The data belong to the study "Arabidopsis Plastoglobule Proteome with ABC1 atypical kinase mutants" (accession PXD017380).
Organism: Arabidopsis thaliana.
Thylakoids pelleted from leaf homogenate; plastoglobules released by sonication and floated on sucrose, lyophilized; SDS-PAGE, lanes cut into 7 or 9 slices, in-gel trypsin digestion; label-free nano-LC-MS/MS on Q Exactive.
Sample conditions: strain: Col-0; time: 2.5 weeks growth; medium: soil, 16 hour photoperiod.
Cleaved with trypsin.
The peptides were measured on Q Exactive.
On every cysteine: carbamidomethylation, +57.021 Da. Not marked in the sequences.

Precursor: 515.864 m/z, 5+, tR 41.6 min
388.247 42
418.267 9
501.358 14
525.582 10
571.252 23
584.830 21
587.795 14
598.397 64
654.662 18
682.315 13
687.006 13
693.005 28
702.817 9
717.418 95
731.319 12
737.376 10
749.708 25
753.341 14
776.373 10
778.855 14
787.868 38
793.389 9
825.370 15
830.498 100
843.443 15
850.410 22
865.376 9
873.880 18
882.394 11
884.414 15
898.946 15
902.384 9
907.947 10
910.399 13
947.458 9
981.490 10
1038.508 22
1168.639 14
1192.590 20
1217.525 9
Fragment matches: y6 (598.40), y7 (737.38), y9 (981.49), y10 (1038.51), y12 (1192.59), y16²⁺ (843.44), y17²⁺ (907.95), y18³⁺ (654.66), y19³⁺ (693.01), y21³⁺ (749.71), y12-H2O²⁺ (587.80), y17-H2O²⁺ (898.95)
Peptide: ITNGLDFEDKLHPGGPFDPLGLAK and an aluminium ion in place of three protons (+23.958 Da), position not fixed by the fragments (prob. 0.40) or something else (prob. 0.60)